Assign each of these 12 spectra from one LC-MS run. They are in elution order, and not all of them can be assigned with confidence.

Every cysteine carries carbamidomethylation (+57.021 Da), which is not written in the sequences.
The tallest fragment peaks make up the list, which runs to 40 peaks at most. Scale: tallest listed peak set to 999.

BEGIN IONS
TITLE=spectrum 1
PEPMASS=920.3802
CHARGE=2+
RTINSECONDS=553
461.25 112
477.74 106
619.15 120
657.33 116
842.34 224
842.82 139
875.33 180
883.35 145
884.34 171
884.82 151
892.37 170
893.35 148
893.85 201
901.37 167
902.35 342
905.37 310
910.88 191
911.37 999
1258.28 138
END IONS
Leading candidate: no reliable match

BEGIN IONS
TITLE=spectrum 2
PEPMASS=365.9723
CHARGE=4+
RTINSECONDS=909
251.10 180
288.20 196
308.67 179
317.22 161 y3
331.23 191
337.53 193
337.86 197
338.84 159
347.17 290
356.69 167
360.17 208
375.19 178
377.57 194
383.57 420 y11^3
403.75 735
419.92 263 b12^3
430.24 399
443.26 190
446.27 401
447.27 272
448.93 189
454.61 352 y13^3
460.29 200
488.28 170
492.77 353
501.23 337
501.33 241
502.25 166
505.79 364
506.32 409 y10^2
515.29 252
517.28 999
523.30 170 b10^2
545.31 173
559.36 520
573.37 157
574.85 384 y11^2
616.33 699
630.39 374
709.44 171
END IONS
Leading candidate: VNVHTARPGIVIGK (prob. 40%) or none of these (prob. 60%)

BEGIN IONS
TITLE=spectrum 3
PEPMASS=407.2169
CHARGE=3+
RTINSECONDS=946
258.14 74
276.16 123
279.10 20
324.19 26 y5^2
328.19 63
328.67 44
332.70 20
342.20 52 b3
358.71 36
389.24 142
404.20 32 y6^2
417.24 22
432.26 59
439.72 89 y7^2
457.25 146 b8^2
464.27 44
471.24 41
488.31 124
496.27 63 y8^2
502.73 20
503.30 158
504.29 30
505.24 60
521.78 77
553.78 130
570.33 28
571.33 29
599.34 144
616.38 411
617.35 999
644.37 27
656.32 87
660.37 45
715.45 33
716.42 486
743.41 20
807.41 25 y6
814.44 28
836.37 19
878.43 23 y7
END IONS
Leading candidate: EVLACRLACK (prob. 60%) or none of these (prob. 40%)

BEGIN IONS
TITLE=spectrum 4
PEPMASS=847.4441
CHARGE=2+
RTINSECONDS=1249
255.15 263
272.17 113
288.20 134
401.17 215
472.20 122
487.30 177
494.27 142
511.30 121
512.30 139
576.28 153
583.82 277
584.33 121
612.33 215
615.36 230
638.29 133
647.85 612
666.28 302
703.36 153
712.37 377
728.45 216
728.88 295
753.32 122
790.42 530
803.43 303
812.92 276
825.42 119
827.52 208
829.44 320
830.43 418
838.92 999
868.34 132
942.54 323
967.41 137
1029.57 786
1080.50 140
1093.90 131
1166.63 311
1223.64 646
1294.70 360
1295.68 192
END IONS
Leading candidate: no reliable match

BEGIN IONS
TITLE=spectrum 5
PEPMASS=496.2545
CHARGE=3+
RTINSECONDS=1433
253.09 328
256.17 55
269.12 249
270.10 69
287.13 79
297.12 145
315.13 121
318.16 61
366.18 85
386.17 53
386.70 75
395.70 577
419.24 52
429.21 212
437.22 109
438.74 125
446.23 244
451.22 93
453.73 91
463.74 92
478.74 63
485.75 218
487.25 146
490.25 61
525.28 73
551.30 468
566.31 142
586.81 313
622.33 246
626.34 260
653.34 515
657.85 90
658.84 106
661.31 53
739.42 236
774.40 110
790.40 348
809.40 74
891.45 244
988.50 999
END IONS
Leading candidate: unassigned

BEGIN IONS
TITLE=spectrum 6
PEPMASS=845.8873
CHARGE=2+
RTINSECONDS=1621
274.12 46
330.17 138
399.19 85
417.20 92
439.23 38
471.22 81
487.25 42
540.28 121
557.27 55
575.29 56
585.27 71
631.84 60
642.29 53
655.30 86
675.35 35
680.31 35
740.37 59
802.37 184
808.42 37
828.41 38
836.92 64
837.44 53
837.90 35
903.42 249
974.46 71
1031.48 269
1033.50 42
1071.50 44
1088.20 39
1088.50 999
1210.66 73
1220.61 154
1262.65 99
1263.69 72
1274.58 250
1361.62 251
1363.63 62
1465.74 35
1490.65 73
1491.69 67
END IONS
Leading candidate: no confident match

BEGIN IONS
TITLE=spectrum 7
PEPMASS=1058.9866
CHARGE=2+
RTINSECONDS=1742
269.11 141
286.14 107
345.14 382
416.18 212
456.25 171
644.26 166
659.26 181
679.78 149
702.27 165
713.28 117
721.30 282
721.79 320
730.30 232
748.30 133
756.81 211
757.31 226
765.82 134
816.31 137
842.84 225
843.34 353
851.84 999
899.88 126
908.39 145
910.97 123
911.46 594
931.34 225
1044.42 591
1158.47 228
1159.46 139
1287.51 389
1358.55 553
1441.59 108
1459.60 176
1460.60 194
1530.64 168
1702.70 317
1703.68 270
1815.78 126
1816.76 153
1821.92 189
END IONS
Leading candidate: unassigned

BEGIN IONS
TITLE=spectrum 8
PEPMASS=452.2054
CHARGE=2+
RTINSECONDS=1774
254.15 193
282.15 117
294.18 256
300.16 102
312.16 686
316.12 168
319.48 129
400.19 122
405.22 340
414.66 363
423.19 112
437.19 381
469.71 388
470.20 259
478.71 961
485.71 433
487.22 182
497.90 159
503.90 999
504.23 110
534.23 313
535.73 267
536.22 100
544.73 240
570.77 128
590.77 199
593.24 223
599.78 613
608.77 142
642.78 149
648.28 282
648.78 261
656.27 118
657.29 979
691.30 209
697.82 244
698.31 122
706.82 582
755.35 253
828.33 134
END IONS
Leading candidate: no peptide assigned

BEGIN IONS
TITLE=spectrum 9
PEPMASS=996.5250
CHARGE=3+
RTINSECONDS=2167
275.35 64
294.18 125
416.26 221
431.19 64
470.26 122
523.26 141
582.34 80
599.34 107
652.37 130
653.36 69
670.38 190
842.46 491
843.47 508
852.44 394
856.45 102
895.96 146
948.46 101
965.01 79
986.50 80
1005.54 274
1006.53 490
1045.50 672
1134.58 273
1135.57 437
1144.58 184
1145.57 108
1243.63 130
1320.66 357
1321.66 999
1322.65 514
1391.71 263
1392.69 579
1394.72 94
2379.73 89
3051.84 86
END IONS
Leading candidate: no peptide assigned
Part of the spectrum fits: SLSPTLAWEYPTLDGLAR (2+, m/z 995.52): 416.26 y4 | 599.34 b6 | 670.38 b7 | 856.45 b8 | 1005.54 y9 | 1134.58 y10 | 1320.66 y11

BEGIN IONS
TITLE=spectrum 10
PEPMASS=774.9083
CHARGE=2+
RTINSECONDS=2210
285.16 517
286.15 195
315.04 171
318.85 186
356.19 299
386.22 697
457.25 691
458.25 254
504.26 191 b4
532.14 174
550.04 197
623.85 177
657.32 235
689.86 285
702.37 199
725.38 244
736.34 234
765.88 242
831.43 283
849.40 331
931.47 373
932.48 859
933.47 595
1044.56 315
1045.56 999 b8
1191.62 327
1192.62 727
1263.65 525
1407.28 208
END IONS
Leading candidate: EAFRYLHKHYGK (prob. 30%) or none of these (prob. 70%)
Likely interfering peptide: GVQAFITEMLAPNR (2+, m/z 773.91): 285.16 b3 | 356.19 b4 | 386.22 y3 | 457.25 y4 | 931.47 y8 | 1044.56 y9 | 1191.62 y10

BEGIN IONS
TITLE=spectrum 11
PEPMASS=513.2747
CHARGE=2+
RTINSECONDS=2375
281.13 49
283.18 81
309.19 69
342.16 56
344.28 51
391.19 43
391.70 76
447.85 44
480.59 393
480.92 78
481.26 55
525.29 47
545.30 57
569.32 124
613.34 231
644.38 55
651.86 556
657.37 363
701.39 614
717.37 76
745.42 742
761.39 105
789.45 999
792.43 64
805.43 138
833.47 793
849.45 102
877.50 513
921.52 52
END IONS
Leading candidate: no reliable match

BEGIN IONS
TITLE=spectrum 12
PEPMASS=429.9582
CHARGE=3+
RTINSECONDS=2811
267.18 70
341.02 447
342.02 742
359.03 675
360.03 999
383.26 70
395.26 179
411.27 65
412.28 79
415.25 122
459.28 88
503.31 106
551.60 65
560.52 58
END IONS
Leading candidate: no confident match

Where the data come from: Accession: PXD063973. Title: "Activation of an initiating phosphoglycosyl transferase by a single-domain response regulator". Sample: Myxococcus xanthus DK 1622. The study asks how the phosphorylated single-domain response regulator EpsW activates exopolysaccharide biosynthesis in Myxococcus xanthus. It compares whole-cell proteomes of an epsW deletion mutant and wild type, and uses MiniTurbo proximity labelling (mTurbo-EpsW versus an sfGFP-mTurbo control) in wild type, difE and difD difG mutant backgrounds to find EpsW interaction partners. Experimental condition: strain: DK1622 background; material: cells. Protease for the digest: trypsin. Fragment spectra were generated by HCD and measured on Orbitrap Exploris 480.